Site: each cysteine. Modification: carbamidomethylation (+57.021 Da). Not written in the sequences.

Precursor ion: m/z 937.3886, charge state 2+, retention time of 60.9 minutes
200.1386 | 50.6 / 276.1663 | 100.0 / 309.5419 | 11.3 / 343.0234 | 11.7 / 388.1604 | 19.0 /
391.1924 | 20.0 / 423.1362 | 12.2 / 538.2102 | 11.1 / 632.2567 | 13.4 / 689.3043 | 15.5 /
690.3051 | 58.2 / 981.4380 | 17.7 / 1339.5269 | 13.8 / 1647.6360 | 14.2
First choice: NICFDENYQPSDN[+0.9840]TR
Probability: 90%
Modified residues: deamidation on N13
Molecular formula: C77H112N22O31S
Mass error: +2.2 ppm
Taxon: Cupriavidus metallidurans
Measured neutral mass: 1872.763 Da
Residues the ladder does not order: N1-C3, D5-N7, Y8-Q9, P10-D12, T14-R15
Ion assignments:
mz,ion
276.17,y2
391.19,y3
690.31,y6
981.44,y8
1339.53,y11
388.16,b3
632.26,b5-H2O
200.14,a2

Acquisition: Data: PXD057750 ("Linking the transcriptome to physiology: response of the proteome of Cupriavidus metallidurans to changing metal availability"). Sampled organism(s): Cupriavidus metallidurans CH34. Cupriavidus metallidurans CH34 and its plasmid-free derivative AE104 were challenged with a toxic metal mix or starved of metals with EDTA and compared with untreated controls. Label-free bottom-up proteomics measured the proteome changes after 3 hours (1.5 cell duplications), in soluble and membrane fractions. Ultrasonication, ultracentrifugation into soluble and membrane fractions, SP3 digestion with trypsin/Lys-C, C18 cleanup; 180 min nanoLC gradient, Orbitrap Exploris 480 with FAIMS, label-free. Sample details: medium: Tris-buffered mineral salt medium with sodium gluconate. The digestion used trypsin. Precursors were fragmented using HCD; instrument: Orbitrap Exploris 480.